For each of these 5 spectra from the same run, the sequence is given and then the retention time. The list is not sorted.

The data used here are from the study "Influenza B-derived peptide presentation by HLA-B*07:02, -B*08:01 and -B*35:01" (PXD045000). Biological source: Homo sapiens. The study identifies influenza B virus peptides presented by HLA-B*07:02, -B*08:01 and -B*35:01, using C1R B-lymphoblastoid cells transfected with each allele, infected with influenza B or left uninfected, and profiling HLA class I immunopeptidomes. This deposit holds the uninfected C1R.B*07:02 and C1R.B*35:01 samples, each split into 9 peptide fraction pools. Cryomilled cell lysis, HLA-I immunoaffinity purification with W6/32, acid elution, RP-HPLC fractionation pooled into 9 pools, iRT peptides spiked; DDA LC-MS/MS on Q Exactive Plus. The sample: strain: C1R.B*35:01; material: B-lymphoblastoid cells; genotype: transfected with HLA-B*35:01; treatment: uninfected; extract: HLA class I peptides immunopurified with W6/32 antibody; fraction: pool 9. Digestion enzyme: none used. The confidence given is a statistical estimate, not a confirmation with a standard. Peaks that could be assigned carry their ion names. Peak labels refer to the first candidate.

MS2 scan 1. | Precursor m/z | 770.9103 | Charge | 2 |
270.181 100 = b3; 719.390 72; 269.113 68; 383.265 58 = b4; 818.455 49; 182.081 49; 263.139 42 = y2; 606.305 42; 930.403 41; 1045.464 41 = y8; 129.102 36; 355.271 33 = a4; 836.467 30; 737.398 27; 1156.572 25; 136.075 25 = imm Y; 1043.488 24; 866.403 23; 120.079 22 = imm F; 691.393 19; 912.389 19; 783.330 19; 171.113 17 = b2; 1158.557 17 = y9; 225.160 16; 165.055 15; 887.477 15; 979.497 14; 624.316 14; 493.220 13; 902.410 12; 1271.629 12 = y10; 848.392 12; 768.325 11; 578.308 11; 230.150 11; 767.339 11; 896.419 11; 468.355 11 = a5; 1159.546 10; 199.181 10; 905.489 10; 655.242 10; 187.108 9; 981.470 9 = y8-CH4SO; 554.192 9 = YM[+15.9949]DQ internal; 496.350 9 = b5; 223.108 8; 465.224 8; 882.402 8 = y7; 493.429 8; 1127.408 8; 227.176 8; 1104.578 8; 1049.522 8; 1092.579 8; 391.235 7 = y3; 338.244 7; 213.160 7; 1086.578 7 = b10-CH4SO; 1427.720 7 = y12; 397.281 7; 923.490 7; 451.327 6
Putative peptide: IGVLIYM[+15.9949]DQTKFP (high, 99%)
Retention time: 61.0 min

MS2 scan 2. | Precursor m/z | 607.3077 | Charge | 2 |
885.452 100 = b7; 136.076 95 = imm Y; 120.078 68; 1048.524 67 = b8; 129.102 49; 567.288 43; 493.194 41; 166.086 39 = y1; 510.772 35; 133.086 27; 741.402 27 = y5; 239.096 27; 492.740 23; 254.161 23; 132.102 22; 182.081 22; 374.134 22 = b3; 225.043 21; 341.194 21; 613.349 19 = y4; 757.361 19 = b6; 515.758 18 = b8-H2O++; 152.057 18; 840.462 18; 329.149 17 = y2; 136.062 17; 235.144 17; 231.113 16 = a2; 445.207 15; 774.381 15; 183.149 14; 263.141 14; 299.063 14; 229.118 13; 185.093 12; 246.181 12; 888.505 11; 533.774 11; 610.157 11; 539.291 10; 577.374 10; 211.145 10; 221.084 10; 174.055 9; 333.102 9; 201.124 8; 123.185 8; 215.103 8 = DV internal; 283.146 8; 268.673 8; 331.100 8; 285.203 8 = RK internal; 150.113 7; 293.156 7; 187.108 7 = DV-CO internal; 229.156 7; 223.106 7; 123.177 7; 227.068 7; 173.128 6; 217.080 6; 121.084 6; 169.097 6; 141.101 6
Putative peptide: [-17.0265]-QFDVQRKYF (high, 99%)
Retention time: 54.3 min

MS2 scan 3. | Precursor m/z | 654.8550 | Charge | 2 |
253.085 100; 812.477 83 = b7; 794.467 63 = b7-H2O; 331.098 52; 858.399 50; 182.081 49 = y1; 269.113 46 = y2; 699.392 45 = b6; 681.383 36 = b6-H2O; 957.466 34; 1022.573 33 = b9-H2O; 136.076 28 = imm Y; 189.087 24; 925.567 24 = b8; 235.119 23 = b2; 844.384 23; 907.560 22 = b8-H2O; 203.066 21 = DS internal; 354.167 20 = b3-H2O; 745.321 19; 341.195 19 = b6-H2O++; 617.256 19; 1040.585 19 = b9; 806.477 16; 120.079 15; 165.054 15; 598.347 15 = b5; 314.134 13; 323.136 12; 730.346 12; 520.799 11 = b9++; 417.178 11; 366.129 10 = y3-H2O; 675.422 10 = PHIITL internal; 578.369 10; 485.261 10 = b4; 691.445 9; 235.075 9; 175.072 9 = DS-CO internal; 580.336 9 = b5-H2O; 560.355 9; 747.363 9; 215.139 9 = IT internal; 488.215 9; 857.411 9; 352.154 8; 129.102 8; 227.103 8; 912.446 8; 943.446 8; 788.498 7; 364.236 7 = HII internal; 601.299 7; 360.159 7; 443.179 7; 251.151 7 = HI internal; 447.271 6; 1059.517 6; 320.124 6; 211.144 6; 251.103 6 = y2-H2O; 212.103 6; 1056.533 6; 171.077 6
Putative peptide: HPHIITLIDSY (high, 99%)
Retention time: 57.2 min

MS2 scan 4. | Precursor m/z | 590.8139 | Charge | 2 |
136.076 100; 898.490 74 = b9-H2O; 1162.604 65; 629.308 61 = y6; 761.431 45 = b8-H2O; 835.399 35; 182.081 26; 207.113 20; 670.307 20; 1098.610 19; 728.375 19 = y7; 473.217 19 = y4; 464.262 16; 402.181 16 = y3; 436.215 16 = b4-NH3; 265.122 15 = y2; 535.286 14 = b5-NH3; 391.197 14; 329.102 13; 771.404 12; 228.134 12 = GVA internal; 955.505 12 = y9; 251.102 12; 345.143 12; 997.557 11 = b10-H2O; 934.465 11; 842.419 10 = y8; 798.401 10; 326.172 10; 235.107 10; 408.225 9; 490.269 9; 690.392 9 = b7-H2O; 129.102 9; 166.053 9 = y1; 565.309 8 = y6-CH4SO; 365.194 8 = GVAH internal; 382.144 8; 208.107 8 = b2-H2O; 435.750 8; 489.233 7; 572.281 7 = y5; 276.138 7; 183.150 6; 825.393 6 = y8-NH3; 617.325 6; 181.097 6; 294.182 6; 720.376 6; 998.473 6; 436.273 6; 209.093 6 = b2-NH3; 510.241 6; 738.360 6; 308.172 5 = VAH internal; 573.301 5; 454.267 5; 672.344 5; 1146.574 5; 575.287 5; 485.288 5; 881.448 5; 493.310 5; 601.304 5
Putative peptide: QPLNVGVAHVM[+15.9949] (high, 99%)
Likely interfering peptide: YAM[+15.9949]KPIDYY/2 at m/z 590.28, with y1 182.08, b2 235.11, y2 345.14, b3 382.14, b4 510.24, y5 670.31, b6 720.38, y6 798.40, b7 835.40
Retention time: 37.5 min

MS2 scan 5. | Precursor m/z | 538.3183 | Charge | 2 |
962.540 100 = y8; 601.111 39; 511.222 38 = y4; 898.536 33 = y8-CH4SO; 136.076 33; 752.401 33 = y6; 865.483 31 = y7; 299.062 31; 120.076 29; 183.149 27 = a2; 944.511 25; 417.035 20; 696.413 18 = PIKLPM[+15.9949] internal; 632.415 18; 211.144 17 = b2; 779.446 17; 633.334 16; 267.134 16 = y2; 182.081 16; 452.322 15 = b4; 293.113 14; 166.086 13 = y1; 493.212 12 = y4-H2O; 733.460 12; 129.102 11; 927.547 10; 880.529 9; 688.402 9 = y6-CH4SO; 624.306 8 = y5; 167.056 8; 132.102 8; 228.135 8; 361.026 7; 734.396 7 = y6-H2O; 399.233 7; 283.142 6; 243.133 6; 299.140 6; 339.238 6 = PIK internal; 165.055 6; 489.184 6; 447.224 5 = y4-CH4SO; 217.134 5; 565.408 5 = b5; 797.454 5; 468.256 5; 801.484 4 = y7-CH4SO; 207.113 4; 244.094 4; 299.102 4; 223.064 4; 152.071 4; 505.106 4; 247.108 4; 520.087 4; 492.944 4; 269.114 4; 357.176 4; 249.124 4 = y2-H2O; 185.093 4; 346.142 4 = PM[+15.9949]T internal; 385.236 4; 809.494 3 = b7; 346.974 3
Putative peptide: IPIKLPM[+15.9949]TF (high, 99%)
Retention time: 57.8 min